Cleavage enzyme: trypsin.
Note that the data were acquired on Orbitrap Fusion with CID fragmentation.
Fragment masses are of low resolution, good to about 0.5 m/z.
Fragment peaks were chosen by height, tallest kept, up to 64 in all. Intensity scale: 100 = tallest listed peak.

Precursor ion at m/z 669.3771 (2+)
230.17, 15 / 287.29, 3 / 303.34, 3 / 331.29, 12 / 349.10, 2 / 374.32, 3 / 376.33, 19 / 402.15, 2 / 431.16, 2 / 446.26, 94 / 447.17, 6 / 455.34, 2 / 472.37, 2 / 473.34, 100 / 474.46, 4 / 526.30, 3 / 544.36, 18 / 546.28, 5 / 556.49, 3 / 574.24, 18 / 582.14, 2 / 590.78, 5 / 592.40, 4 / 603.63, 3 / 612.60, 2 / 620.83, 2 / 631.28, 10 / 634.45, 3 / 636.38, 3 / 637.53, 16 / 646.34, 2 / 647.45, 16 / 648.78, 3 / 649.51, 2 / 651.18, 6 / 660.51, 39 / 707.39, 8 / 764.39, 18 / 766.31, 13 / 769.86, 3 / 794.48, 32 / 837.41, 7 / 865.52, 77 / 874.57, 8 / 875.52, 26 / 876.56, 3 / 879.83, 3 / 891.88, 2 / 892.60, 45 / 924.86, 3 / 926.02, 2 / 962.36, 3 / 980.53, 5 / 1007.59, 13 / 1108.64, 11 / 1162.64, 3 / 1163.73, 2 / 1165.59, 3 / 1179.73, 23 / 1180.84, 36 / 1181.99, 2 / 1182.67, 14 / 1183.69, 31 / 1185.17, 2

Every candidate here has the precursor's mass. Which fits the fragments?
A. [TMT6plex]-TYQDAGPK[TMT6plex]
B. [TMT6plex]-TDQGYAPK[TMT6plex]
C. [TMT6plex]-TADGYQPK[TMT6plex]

[TMT6plex]-TDQGYAPK[TMT6plex], choice B. The number of matched b and y ions is 6 for A, 14 for B and 9 for C.

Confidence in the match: 99%
Annotation: y1 = 376.33; y2 = 473.34; y3 = 544.36; y4 = 707.39; y5 = 764.39; y6 = 892.60; y7 = 1007.59; b1 = 331.29; b2 = 446.26; b3 = 574.24; b4 = 631.28; b5 = 794.48; b6 = 865.52; b7 = 962.36; y2-H2O = 455.34; y3-H2O = 526.30; y6-H2O = 874.57; y6-NH3 = 875.52; b3-H2O = 556.49; a1 = 303.34; a3 = 546.28; a6 = 837.41; parent-H2O 2+ = 660.51; b2 M+1 = 447.17; y2 M+1 = 474.46; y6-NH3 M+1 = 876.56